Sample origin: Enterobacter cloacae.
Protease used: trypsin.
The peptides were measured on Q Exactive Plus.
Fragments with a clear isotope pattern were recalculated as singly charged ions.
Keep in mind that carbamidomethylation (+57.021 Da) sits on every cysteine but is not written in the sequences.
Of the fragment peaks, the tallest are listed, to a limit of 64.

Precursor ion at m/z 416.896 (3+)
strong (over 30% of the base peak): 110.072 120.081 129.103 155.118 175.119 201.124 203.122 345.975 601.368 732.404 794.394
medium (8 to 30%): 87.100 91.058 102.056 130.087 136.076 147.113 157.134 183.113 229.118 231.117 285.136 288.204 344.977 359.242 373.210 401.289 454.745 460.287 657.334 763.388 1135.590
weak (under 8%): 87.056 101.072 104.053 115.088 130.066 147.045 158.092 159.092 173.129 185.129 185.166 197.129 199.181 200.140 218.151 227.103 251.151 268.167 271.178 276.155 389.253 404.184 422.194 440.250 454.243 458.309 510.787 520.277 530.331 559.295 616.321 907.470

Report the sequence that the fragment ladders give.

The precursor sits at m/z 416.896 with charge 3+, so the neutral mass is 1247.666 Da.

y-ion ladder, read starting at the C-terminus, from H2O plus a proton (19.018):
y1 147.113: +128.095 = K
y2 276.155: +129.042 = E
y3 373.210: +97.055 = P
y4 520.277: +147.067 = F
y5 657.334: +137.057 = H
y6 794.394: +137.060 = H
y7 907.470: +113.076 = L/I
y9 1135.590: +228.120 = a gap that could be D + L/I, or E + V
Difference between MH+ and the last y ion: 113.08 = L/I

These steps get as far as L<gap 228.120>LHHFPEK, leaving the gaps open. L = Leu or Ile.

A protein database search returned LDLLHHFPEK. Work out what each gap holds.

DL accounts for the 228.120 gap (calc. 228.111).
Total: 1247.666 Da calculated, 1247.666 Da from the precursor.

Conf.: very strong
Peaks accounted for:
- immonium E, 102.056
- immonium H, 110.072
- immonium F, 120.081
- y1-H2O, 129.103
- y2-NH3²⁺, 130.066
- y1-NH3, 130.087
- y1, 147.113
- a2, 201.124
- b2, 229.118
- y2, 276.155
- y3, 373.210
- internal HHF, 422.194
- y7²⁺, 454.243
- y8²⁺, 510.787
- y4, 520.277
- y9-H2O²⁺, 559.295
- y5, 657.334
- y6, 794.394
- y7, 907.470
- y9, 1135.590